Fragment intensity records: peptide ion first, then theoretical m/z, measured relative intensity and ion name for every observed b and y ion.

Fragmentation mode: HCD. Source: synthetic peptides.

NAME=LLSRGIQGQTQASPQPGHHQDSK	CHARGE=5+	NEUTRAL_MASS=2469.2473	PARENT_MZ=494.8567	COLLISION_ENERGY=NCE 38
147.113;0.21 <y1>
227.175;0.22 <b2>
234.145;0.60 <y2>
239.119;0.04 <y4^2+>
307.648;0.05 <y5^2+>
349.172;0.11 <y3>
376.178;0.09 <y6^2+>
377.516;0.09 <y10^3+>
384.740;0.07 <b7^2+>
453.215;0.50 <y8^2+>
470.309;0.06 <b4>
527.330;0.16 <b5>
527.804;0.13 <b10^2+>
549.261;0.05 <y15^3+>
565.771;0.27 <y10^2+>
609.286;0.07 <y11^2+>
614.289;0.35 <y5>
640.414;0.18 <b6>
644.805;0.03 <y12^2+>
751.348;0.10 <y6>
768.473;0.35 <b7>
808.370;0.11 <y7>
825.494;0.13 <b8>
905.422;1.00 <y8>
953.553;0.18 <b9>
1054.600;0.05 <b10>
//

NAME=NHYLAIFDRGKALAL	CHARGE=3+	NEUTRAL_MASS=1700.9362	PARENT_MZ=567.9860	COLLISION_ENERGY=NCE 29
132.102;0.24 <y1>
203.139;0.35 <y2>
208.090;0.01 <b3^2+>
252.109;1.00 <b2>
300.150;0.01 <b5^2+>
316.223;0.02 <y3>
364.742;0.09 <y7^2+>
387.260;0.01 <y4>
415.172;0.27 <b3>
495.790;0.03 <y9^2+>
528.257;0.11 <b4>
552.332;0.07 <y10^2+>
572.377;0.01 <y6>
587.851;0.18 <y11^2+>
594.301;0.01 <b10^2+>
599.294;0.18 <b5>
644.393;0.28 <y12^2+>
658.349;0.06 <b11^2+>
693.867;0.17 <b12^2+>
712.378;0.09 <b6>
725.924;0.53 <y13^2+>
728.478;0.02 <y7>
750.410;0.09 <b13^2+>
785.928;0.04 <b14^2+>
794.454;0.02 <y14^2+>
843.505;0.02 <y8>
974.473;0.01 <b8>
990.573;0.06 <y9>
1103.657;0.02 <y10>
1174.694;0.05 <y11>
//

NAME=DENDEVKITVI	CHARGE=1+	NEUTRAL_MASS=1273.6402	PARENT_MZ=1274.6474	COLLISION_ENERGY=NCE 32
245.077;0.37 <b2>
359.120;0.52 <b3>
474.147;0.57 <b4>
573.397;0.29 <y5>
603.189;1.00 <b5>
672.465;0.04 <y6>
702.258;0.44 <b6>
830.353;0.06 <b7>
943.437;0.34 <b8>
1044.484;0.07 <b9>
//

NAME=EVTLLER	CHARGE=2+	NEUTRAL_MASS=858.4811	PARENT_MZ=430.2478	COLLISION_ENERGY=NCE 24
175.119;0.11 <y1>
229.118;0.12 <b2>
265.668;0.05 <y4^2+>
304.162;0.36 <y2>
316.192;0.13 <y5^2+>
330.166;0.02 <b3>
365.727;0.01 <y6^2+>
417.246;1.00 <y3>
443.250;0.01 <b4>
530.330;0.35 <y4>
556.334;0.01 <b5>
631.377;0.82 <y5>
730.446;0.01 <y6>
//

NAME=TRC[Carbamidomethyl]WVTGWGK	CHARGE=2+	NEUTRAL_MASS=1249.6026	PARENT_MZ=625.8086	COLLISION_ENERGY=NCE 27
147.113;0.35 <y1>
204.134;1.00 <y2>
258.156;0.08 <b2>
390.214;0.25 <y3>
418.187;0.06 <b3>
431.205;0.02 <b7^2+>
447.235;0.35 <y4>
497.234;0.04 <y8^2+>
524.245;0.08 <b8^2+>
548.283;0.47 <y5>
552.756;0.16 <b9^2+>
575.285;0.05 <y9^2+>
647.351;0.14 <y6>
703.334;0.53 <b5>
804.382;0.37 <b6>
833.430;0.08 <y7>
861.404;0.50 <b7>
993.461;0.14 <y8>
1047.483;0.78 <b8>
1104.504;0.46 <b9>
//

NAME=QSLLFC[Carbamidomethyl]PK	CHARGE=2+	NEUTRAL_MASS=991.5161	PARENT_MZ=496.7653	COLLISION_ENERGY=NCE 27
147.113;0.05 <y1>
216.098;0.11 <b2>
244.166;0.39 <y2>
276.136;0.01 <y4^2+>
329.182;0.08 <b3>
332.678;0.09 <y5^2+>
389.220;0.04 <y6^2+>
404.196;0.41 <y3>
442.266;0.02 <b4>
551.265;1.00 <y4>
589.334;0.01 <b5>
664.349;0.57 <y5>
777.433;0.40 <y6>
864.465;0.13 <y7>
//

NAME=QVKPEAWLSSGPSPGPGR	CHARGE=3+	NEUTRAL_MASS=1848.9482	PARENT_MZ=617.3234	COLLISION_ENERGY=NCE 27
175.119;0.03 <y1>
228.134;0.05 <b2>
242.137;0.17 <y5^2+>
285.653;0.02 <y6^2+>
329.193;0.05 <y3>
334.180;0.38 <y7^2+>
356.229;0.02 <b3>
362.690;0.16 <y8^2+>
386.215;0.06 <y4>
420.224;0.16 <b7^2+>
449.723;0.13 <y10^2+>
476.766;0.19 <b8^2+>
483.267;0.62 <y5>
506.265;0.07 <y11^2+>
520.282;0.09 <b9^2+>
563.798;0.01 <b10^2+>
570.299;0.13 <y6>
592.309;0.02 <b11^2+>
599.304;0.08 <y12^2+>
653.362;0.09 <b6>
667.352;1.00 <y7>
684.351;0.02 <b13^2+>
724.374;0.60 <y8>
747.870;0.02 <y15^2+>
761.388;0.02 <b15^2+>
811.406;0.44 <y9>
811.918;0.02 <y16^2+>
839.441;0.33 <b7>
861.452;0.01 <y17^2+>
898.438;0.65 <y10>
952.525;0.10 <b8>
1011.522;0.06 <y11>
1039.557;0.04 <b9>
1126.589;0.03 <b10>
1183.611;0.06 <b11>
1367.695;0.02 <b13>
//

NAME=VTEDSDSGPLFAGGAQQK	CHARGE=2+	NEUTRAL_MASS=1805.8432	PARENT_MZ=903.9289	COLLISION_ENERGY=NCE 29
147.113;0.07 <y1>
201.123;0.21 <b2>
275.171;0.12 <y2>
330.166;0.03 <b3>
403.230;0.10 <y3>
445.193;0.12 <b4>
474.267;0.11 <y4>
508.780;0.05 <y10^2+>
531.289;0.18 <y5>
532.225;0.05 <b5>
580.807;0.01 <y12^2+>
588.310;0.84 <y6>
647.252;0.09 <b6>
659.347;1.00 <y7>
681.836;0.02 <y14^2+>
734.284;0.05 <b7>
739.350;0.01 <y15^2+>
791.305;0.05 <b8>
803.871;0.03 <y16^2+>
806.416;0.60 <y8>
854.395;0.04 <y17^2+>
888.358;0.01 <b9>
919.500;0.07 <y9>
1001.442;0.06 <b10>
1016.552;0.63 <y10>
1073.574;0.55 <y11>
1148.511;0.04 <b11>
1160.606;0.39 <y12>
1219.548;0.02 <b12>
1275.633;0.20 <y13>
1362.665;0.17 <y14>
1404.628;0.01 <b15>
1477.692;0.18 <y15>
1606.734;0.07 <y16>
//

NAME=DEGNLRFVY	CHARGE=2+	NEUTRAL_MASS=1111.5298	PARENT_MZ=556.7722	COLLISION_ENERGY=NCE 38
182.081;0.44 <y1>
245.077;0.33 <b2>
281.150;0.05 <y2>
302.098;0.05 <b3>
343.167;0.03 <b6^2+>
416.141;0.04 <b4>
529.225;0.02 <b5>
584.319;0.18 <y4>
685.326;0.33 <b6>
697.403;0.20 <y5>
811.446;0.14 <y6>
832.395;0.21 <b7>
868.468;1.00 <y7>
931.463;0.08 <b8>
997.510;0.02 <y8>
//

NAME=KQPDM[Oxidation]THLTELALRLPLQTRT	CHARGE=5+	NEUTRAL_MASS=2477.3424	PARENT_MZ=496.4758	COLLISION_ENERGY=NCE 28
120.066;0.23 <y1>
257.161;0.04 <b2>
276.167;0.04 <y2>
377.214;0.39 <y3>
427.695;0.05 <b7^2+>
469.241;0.03 <b4>
484.237;0.06 <b8^2+>
492.801;0.06 <y8^2+>
505.273;0.52 <y4>
534.761;0.08 <b9^2+>
549.343;0.42 <y9^2+>
550.959;0.43 <b14^3+>
584.862;0.63 <y10^2+>
588.654;1.00 <b15^3+>
599.282;0.51 <b10^2+>
618.357;0.03 <y5>
621.005;0.06 <b16^3+>
641.404;0.08 <y11^2+>
655.824;0.15 <b11^2+>
658.700;0.11 <b17^3+>
691.343;0.04 <b12^2+>
//

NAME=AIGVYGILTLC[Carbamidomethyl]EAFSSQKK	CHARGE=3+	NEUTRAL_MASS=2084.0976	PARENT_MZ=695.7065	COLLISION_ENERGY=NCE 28
147.113;0.02 <y1>
185.128;0.36 <b2>
242.150;0.30 <b3>
275.208;0.02 <y2>
341.218;0.15 <b4>
504.282;0.03 <b5>
542.758;0.01 <y9^2+>
577.330;0.05 <y5>
599.300;0.02 <y10^2+>
649.824;0.06 <y11^2+>
706.366;0.16 <y12^2+>
724.399;0.04 <y6>
762.908;0.05 <y13^2+>
791.419;0.35 <y14^2+>
795.436;0.04 <y7>
872.951;0.85 <y15^2+>
922.485;0.09 <y16^2+>
924.479;0.03 <y8>
950.995;1.00 <y17^2+>
1084.509;0.09 <y9>
1197.593;0.07 <y10>
1298.641;0.10 <y11>
1411.725;0.06 <y12>
//

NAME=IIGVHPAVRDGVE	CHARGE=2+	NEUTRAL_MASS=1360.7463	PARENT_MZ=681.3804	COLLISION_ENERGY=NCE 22
148.060;0.15 <y1>
227.175;0.07 <b2>
284.197;0.11 <b3>
383.265;0.18 <b4>
490.251;0.50 <y9^2+>
520.324;0.72 <b5>
529.809;0.08 <b10^2+>
568.296;0.63 <y11^2+>
575.278;0.09 <y5>
607.854;0.37 <b12^2+>
624.838;0.18 <y12^2+>
674.347;0.07 <y6>
745.384;0.07 <y7>
787.482;0.05 <b8>
842.437;1.00 <y8>
979.496;0.38 <y9>
1135.585;0.10 <y11>
//